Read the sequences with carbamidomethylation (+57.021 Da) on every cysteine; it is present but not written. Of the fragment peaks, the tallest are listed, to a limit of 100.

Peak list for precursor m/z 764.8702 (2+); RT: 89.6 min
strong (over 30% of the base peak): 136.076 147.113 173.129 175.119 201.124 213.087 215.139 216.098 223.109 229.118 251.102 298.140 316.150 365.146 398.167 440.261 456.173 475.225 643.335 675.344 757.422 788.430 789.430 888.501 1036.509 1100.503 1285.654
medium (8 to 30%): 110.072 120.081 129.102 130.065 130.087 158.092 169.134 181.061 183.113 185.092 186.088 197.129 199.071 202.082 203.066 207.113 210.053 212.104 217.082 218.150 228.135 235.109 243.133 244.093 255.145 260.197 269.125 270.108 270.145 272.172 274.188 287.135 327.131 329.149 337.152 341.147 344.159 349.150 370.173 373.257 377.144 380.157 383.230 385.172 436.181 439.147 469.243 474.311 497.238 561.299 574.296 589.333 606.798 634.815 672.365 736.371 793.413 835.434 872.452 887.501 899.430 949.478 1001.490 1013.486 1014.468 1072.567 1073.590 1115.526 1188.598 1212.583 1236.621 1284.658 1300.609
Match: LDSLSNYM[Oxidation]DTVVR (prob. 99%)
Modifications: oxidation on M8
Chemical formula: C64H105N17O24S
Monoisotopic mass: 1527.7239 Da
Explained intensity: 33%
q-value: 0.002
Source protein: Retinoid-inducible serine carboxypeptidase (CELE_Y32F6A.5, G5EDP0)
Taxon: Caenorhabditis elegans
Precursor neutral mass: 1527.726 Da
Peptide ends: one end was not made by the enzyme
Order taken from the database: L1-D2
Fragment assignments: 136.08 -> imm Y, 158.09 -> y1-NH3, 175.12 -> y1, 201.12 -> a2, 229.12 -> b2, 274.19 -> y2, 298.14 -> b3-H2O, 316.15 -> b3, 365.15 -> SNY internal, 373.26 -> y3, 474.31 -> y4, 589.33 -> y5, 672.37 -> y6-CH4SO, 736.37 -> y6, 835.43 -> y7-CH4SO, 899.43 -> y7, 949.48 -> y8-CH4SO, 1013.49 -> y8, 1036.51 -> y9-CH4SO, 1100.50 -> y9, 1236.62 -> y11-CH4SO, 1300.61 -> y11

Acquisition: The study's record names Caenorhabditis elegans and Homo sapiens. The proteins had been digested by trypsin. Fragment spectra were generated by HCD and measured on Q Exactive HF.